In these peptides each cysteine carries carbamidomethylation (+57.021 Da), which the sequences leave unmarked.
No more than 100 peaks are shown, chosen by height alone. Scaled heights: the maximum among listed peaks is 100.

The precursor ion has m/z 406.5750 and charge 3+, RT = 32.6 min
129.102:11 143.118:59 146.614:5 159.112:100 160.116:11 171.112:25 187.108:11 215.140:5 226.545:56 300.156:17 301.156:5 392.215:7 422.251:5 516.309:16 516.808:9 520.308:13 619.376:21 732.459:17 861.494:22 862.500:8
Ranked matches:
- SVGIEIVKGTSK, confident, 99%
Elemental formula: C53H96N14O18
Share of listed intensity explained: 84%
Source protein: GLUG domain-containing protein (CBS1_07545, A0ABX5QT97)
Taxon: Fervidobacterium changbaicum
Precursor neutral mass: 1216.703 Da
Order not shown by the fragments: S1-V2, G3-I4, G9-K12
Peak assignments:
129.10 y1-H2O
143.12 int GI-CO
159.11 a2
160.12 a2 iso1
171.11 int GI
187.11 b2
300.16 int GIE
301.16 int GIE iso1
392.22 y4
422.25 y8-H2O^2
516.31 y10^2
516.81 y10^2 iso1
520.31 y5
619.38 y6
732.46 y7
861.49 y8
862.50 y8 iso1

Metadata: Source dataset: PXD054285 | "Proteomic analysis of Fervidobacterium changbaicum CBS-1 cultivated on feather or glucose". The sample analysed here came from Fervidobacterium changbaicum. Sample conditions: strain: CBS-1; genome: CP026721. The protease used was trypsin. Mass spectrometer: Orbitrap Exploris 480.